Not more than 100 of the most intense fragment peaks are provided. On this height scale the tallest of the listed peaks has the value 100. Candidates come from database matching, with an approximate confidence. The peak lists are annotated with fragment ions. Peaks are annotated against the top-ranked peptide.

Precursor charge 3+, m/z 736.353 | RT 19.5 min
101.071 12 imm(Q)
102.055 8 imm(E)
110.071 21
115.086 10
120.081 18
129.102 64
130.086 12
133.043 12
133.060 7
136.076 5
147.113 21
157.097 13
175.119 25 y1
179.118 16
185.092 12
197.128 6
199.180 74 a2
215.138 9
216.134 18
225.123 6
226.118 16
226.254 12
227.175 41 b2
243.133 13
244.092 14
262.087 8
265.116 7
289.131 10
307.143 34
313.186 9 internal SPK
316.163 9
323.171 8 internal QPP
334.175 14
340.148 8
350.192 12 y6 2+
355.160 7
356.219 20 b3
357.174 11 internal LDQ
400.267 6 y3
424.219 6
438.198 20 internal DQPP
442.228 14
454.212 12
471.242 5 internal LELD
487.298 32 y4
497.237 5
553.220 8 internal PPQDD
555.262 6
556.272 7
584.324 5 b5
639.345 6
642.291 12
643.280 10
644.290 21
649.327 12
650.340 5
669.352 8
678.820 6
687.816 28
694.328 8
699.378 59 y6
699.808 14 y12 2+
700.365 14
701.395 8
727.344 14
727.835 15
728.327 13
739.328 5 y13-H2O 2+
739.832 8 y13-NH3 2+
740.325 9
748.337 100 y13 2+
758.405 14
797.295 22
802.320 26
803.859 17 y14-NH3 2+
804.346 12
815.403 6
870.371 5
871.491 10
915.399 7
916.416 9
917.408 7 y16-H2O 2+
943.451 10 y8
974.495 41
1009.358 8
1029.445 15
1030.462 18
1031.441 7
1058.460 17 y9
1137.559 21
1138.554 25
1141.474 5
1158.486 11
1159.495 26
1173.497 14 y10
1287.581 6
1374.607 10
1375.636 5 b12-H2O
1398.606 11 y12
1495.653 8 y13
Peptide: LLELDQPPQDDEDPDSPKR
Est. probability: 99%
Formula: C93H147N25O37 | Matched intensity: 38% | Order not shown by the fragments: L4-D5, P8-Q9, E12-D13, P14-D15, P17-K18

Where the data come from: Protease: trypsin. Spectra were acquired on Orbitrap Exploris 480.